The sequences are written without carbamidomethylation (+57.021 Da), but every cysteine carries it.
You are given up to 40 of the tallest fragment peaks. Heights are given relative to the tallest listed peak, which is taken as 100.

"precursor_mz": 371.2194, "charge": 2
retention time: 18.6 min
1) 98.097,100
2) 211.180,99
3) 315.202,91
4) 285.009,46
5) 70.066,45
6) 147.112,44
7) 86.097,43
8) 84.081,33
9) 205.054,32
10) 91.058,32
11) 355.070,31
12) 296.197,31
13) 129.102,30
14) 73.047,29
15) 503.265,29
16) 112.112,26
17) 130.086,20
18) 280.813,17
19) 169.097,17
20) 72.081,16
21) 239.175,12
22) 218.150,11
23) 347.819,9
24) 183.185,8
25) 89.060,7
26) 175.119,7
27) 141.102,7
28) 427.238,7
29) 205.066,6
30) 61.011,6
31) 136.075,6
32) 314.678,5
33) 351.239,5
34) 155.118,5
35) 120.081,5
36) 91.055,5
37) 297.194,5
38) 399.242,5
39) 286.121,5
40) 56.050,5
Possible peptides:
1. [+26.0157]-LVGMPAK, 85%
Calculated monoisotopic mass: 740.4255 Da
Precursor mass error: -1.7 ppm
Intensity explained: 61%
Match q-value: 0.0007
Ion assignments:
imm P	70.066
imm V	72.081
imm K-NH3	84.081
imm L/I	86.097
a1	112.112
y1-H2O	129.102
y1-NH3	130.086
int. PA-CO	141.102
y1	147.112
int. PA	169.097
a2	211.180
y2	218.150
b2	239.175
int. GMP	286.121
b3	296.197
y3-H2O	297.194
y3	315.202
a4	399.242
b4	427.238
y5	503.265

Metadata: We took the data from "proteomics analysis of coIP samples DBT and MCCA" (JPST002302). The sample under study is from Mus musculus. Recorded for this sample: genotype: wild type; treatment: IgG control pull-down. Cleaved with trypsin. The spectra come from Q Exactive, and fragmentation was by HCD.